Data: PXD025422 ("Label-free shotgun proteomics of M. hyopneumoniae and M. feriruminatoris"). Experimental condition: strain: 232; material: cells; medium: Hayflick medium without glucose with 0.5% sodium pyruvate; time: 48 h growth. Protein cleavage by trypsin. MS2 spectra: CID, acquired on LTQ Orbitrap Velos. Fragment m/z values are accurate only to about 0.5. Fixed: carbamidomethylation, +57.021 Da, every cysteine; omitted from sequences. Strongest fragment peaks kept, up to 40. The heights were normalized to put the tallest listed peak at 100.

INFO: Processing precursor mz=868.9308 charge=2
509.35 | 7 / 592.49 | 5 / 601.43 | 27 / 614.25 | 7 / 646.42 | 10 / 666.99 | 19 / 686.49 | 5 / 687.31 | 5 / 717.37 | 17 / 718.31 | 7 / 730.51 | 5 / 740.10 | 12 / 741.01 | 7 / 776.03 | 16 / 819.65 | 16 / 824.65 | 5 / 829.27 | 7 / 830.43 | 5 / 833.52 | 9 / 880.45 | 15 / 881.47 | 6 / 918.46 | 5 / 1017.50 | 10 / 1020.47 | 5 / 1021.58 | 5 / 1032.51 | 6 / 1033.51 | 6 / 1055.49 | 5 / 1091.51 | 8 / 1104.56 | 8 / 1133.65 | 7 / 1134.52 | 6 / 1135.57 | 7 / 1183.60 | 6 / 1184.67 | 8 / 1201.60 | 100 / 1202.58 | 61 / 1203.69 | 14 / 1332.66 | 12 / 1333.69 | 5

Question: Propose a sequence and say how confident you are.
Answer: VSAFMPSHYASGQNLK (0.90)

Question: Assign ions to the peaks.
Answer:
m/z 509.35: y_9 2+
m/z 601.43: y_11 2+
m/z 646.42: y_6
m/z 666.99: y_12 2+
m/z 717.37: y_7
m/z 718.31: y_7 isotope
m/z 776.03: y_14 2+
m/z 819.65: y_15 2+
m/z 880.45: y_8
m/z 881.47: y_8 isotope
m/z 1017.50: y_9
m/z 1020.47: b_9
m/z 1091.51: b_10
m/z 1104.56: y_10
m/z 1183.60: y_11-H2O
m/z 1184.67: y_11-NH3
m/z 1201.60: y_11
m/z 1202.58: y_11 isotope
m/z 1332.66: y_12
m/z 1333.69: y_12 isotope

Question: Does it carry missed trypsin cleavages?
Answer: None were missed.

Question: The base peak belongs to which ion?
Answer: That's y_11 at m/z 1201.60, in other words the last 11 residues (PSHYASGQNLK), charge 1+.

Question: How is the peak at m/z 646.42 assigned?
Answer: The peak at m/z 646.42 is y_6: the last 6 residues (SGQNLK), charge 1+.